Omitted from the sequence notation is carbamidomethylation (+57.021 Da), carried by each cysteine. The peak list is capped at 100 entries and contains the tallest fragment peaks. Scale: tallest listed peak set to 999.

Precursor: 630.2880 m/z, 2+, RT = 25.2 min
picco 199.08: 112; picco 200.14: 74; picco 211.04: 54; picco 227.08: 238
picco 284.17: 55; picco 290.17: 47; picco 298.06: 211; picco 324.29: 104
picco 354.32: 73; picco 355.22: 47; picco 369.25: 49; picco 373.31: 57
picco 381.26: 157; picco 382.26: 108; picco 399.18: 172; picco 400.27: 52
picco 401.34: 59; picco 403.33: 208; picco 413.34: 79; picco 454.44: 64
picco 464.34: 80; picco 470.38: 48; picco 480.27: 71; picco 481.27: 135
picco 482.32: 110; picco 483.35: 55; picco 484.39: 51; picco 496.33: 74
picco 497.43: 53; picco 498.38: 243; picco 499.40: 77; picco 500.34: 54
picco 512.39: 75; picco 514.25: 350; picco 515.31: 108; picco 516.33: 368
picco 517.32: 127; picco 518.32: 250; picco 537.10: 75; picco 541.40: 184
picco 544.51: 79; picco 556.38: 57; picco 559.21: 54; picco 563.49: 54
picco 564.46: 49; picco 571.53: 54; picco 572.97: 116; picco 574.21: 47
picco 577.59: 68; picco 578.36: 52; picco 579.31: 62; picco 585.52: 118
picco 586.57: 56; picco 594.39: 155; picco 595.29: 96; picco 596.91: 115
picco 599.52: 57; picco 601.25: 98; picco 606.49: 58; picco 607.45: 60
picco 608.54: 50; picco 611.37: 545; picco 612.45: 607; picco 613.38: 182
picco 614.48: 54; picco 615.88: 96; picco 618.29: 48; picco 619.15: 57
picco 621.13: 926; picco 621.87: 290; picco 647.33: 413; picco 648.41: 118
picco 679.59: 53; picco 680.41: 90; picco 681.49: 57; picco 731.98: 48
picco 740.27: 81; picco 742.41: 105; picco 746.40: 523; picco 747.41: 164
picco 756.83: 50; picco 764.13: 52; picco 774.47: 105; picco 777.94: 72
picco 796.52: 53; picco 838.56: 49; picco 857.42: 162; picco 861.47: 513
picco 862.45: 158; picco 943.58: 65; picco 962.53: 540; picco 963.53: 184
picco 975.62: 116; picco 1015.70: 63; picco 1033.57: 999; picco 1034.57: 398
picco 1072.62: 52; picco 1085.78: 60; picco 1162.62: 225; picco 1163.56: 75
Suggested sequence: PEATDVEDIDR
Estimated probability: 99%
Mods: none
Chemical formula: C51H82N14O23
Theoretical neutral mass: 1258.5677 Da
Share of listed intensity explained: 54%
Cleavages seen: 9 of 10
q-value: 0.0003
Source protein: Uncharacterized protein YfjT (yfjT, O35041)
Protein positions: 31-41
Protein's organism: Bacillus subtilis
Stretches of unproven order: D10-R11
Fragment ions:
199.08 a2
227.08 b2
290.17 y2
298.06 b3
324.29 y5++
381.26 b4-H2O
399.18 b4
400.27 b4 isotope
403.33 y3
496.33 b5-H2O
514.25 b5
515.31 b5 isotope
518.32 y4
572.97 y10-H2O++
613.38 b6
614.48 b6 isotope
621.13 parent-H2O++
647.33 y5
648.41 y5 isotope
742.41 b7
746.40 y6
747.41 y6 isotope
857.42 b8
861.47 y7
862.45 y7 isotope
962.53 y8
963.53 y8 isotope
1033.57 y9
1034.57 y9 isotope
1162.62 y10
1163.56 y10 isotope

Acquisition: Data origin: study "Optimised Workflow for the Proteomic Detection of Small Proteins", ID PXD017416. Sample origin: Bacillus subtilis subsp. subtilis str. 168. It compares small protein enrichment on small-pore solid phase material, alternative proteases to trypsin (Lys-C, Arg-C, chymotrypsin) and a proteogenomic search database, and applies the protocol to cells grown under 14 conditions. Digestion was done with trypsin. Spectra were acquired by CID fragmentation. MS2 resolution: low (0.5 m/z tolerance).